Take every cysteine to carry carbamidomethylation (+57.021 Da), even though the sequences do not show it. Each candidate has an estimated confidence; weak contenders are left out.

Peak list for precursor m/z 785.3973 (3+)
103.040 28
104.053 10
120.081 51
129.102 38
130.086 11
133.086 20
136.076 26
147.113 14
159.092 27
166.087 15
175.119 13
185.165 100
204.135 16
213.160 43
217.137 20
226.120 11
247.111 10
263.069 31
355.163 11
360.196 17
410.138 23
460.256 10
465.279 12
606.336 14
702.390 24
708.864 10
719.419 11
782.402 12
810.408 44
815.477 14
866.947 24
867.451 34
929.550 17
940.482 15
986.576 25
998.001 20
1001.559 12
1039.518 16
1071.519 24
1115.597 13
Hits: {"IVM(+15.99)DFLGFNWNWINKQQGK": "99%"}
Modified residues: oxidation on M3; Matched intensity: 72%; Backbone bonds with an ion: 12 of 18; Observed mass: 2353.170 Da
Assignments: 147.113: y1, 204.135: y2, 460.256: y4, 702.390: y6, 815.477: y7, 1001.559: y8, 1115.597: y9, 810.408: y13^2, 866.947: y14^2, 940.482: y15^2, 998.001: y16^2, 1071.519: y17^2, 213.160: b2, 360.196: b3, 129.102: y1-18, 130.086: y1-17, 1039.518: y17-64^2, 185.165: a2, 247.111: int(VM(+15.99)), 263.069: int(M(+15.99)D), 410.138: int(M(+15.99)DF), 104.053: imm. M, 120.081: imm. F, 159.092: imm. W, 867.451: y14^2+i

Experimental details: Sampled organism(s): Homo sapiens. Digestion enzyme: trypsin. Method used for fragmentation: HCD.